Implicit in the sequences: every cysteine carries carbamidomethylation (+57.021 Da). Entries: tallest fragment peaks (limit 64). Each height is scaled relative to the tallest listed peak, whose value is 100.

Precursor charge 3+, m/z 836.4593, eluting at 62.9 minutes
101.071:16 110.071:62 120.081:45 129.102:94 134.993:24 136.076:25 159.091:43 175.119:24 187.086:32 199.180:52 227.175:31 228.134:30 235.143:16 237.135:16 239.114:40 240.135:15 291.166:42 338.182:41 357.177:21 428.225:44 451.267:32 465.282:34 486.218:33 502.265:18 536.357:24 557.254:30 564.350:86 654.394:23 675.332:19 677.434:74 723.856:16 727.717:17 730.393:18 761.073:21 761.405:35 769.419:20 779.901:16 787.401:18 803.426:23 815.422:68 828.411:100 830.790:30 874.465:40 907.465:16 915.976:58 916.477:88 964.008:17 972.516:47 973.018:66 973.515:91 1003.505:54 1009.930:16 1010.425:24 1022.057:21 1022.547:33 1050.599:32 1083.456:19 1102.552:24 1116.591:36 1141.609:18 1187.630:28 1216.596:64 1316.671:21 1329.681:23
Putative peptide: LITHVLPFEKINEGFDLLHSGK, firm
Modified residues: none; Chemical formula: C117H183N29O32; Calculated monoisotopic mass: 2506.3584 Da; Precursor mass error: -0.9 ppm; Explained intensity: 64%; Order not fixed by the main ion series: T3-H4, P7-E9, G14-F15, S20-K22
Ion assignments: [(291.166, "y3"), (428.225, "y4"), (654.394, "y6"), (769.419, "y7"), (973.515, "y9"), (1102.552, "y10"), (1216.596, "y11"), (1329.681, "y12"), (915.976, "y16²⁺"), (972.516, "y17²⁺"), (1022.057, "y18²⁺"), (761.073, "y20³⁺"), (227.175, "b2"), (465.282, "b4"), (564.350, "b5"), (677.434, "b6"), (1050.599, "b9"), (129.102, "y1-H2O"), (907.465, "y16-NH3²⁺"), (964.008, "y17-NH3²⁺"), (199.180, "a2"), (536.357, "a5"), (830.790, "precursor-NH3³⁺"), (228.134, "int. IN"), (237.135, "int. HV"), (239.114, "int. TH"), (338.182, "int. THV"), (357.177, "int. INE"), (451.267, "int. ITHV"), (502.265, "int. PFEK"), (110.071, "imm(H)"), (120.081, "imm(F)"), (761.405, "y20³⁺ iso1"), (916.477, "y16²⁺ iso1"), (973.018, "y17²⁺ iso1")]

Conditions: Sample from Homo sapiens. Conditions of this sample: run type: fraction series; material: ureter tissue; clinical group: healthy; extract: whole tissue protein extract, OFFGel isoelectric focusing prefractionation, tryptic digest; method: Q Exactive, 120 min reversed-phase gradient, DDA; fraction: OFFGel fraction 9. Fragment ions were generated by HCD.